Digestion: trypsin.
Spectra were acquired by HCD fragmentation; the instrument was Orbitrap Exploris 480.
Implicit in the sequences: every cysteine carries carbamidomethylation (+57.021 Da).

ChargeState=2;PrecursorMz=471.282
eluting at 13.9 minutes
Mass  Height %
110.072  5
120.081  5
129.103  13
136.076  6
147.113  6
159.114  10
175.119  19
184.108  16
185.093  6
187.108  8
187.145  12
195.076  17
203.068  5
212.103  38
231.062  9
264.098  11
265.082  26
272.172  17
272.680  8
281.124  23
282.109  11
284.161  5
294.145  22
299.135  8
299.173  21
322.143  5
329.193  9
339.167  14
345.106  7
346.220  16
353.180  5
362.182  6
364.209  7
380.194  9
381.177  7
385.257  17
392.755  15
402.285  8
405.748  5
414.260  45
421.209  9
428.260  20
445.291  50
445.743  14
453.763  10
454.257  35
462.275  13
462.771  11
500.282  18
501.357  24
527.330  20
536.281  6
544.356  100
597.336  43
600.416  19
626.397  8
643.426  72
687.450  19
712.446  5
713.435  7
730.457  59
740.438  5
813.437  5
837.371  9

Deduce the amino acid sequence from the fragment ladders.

For the precursor at m/z 471.282 in charge state 2+, the neutral mass is 940.549 Da.

y ladder, starting at 19.018 for water plus a proton, read from the C-terminus:
y1 175.119: +156.101 = R
y2 346.220: +171.101 = K(+43.01)
y3 445.291: +99.071 = V
y4 544.356: +99.065 = V
y5 643.426: +99.070 = V
y6 730.457: +87.031 = S
Step from the final y ion to the whole peptide (MH+): 211.10 = maybe N + P; order not shown

b ladder as read from the N-terminus, with a proton (1.007) as the base:
b2 212.103: +211.096 = maybe N + P; order not shown
b3 299.135: +87.032 = S

So far the sequence reads [211.096]SVVVK(+43.01)R, with masses in place of the unread parts.

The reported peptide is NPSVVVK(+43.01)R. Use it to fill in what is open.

The gap of 211.096 is NP, calculated 211.096.
Whole peptide: calculated 940.545 Da, measured 940.549.

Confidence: strong
Peak identities:
| m/z | ion |
|---|---|
| 159.114 | int(SV-CO) |
| 175.119 | y1 |
| 184.108 | a2 |
| 185.093 | int(PS) |
| 187.108 | int(SV) |
| 195.076 | b2-NH3 |
| 212.103 | b2 |
| 272.680 | y4(2+) |
| 281.124 | b3-H2O |
| 282.109 | b3-NH3 |
| 284.161 | int(PSV) |
| 299.135 | b3 |
| 329.193 | y2-NH3 |
| 346.220 | y2 |
| 380.194 | b4-H2O |
| 381.177 | b4-NH3 |
| 405.748 | y7-NH3(2+) |
| 414.260 | y7(2+) |
| 428.260 | y3-NH3 |
| 445.291 | y3 |
| 462.275 | precursor-H2O(2+) |
| 462.771 | precursor-NH3(2+) |
| 527.330 | y4-NH3 |
| 544.356 | y4 |
| 626.397 | y5-NH3 |
| 643.426 | y5 |
| 712.446 | y6-H2O |
| 713.435 | y6-NH3 |
| 730.457 | y6 |